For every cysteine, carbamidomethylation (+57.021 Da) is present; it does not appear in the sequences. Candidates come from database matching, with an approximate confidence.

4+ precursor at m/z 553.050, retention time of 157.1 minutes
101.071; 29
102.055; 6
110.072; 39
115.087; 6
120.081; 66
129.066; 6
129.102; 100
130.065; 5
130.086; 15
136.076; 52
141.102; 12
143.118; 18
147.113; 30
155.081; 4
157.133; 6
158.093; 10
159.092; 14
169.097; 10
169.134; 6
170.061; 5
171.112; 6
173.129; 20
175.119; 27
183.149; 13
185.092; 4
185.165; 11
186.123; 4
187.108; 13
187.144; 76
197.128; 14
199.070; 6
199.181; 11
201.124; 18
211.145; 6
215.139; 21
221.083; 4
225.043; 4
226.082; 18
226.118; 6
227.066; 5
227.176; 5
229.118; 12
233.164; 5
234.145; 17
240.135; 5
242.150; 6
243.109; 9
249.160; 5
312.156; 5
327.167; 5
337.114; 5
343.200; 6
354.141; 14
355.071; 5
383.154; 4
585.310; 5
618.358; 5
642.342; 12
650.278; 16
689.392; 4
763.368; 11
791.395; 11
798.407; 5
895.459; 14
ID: TLQNQLVELKNHWEELSK
Match probability: 90%
Also possible: none found
Share of listed intensity explained: 43%
Backbone bonds with an ion: 7 of 17
Protein match: Microtubule-actin cross-linking factor 1, isoforms 1/2/3/4/5 (MACF1, Q9UPN3)
Protein positions: 4877-4894
Species: Homo sapiens
Measured neutral mass: 2208.171 Da
Residues the ladder does not order: T1-L2, N4-Q5, L6-E8, L9-H12, W13-L16
Ion assignments:
101.07,imm Q
102.06,imm E
110.07,imm H
129.10,y1-H2O
130.09,y1-NH3
147.11,y1
159.09,imm W
187.14,a2
197.13,b2-H2O
215.14,b2
234.15,y2
343.20,b3
585.31,b5
642.34,y10^2
791.40,y6

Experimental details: Material from Homo sapiens was analysed. Enzymatic digestion was performed using trypsin. Fragmentation method: HCD.